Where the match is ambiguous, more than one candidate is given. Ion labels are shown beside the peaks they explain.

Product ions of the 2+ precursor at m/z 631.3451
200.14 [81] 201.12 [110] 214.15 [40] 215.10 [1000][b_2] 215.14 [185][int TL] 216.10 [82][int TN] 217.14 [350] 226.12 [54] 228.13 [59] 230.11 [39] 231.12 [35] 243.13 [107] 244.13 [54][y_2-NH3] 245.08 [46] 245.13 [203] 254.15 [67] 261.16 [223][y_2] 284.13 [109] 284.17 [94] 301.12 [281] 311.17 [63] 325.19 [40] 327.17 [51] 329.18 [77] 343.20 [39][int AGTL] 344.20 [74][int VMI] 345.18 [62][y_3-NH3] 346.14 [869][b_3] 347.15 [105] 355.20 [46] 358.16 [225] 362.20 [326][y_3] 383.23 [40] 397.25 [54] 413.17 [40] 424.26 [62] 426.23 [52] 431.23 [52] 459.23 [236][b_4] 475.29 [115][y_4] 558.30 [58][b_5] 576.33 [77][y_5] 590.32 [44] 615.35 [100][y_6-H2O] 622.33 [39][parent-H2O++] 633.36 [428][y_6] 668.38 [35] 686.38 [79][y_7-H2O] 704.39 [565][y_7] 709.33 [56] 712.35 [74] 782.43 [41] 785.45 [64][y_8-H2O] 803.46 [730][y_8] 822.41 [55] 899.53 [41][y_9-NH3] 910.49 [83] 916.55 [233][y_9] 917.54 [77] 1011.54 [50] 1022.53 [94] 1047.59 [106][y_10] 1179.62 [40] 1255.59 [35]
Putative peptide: DVMIVAGTLTNK - firm, 99%
Mods: none; Formula: C54H96N14O18S; Calculated monoisotopic mass: 1260.6748 Da; Precursor error: +0.7 ppm; Share of listed intensity explained: 64%; Cleavages seen: 9 of 11; Taxon: Rattus norvegicus; Neutral mass: 1260.676 Da; Residues whose order the peaks leave open: D1-V2, N11-K12

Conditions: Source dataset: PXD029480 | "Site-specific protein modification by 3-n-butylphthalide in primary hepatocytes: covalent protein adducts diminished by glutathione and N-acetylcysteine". The sample material stems from Rattus norvegicus. Digestion protease: trypsin. The measurements were made on Q Exactive HF-X.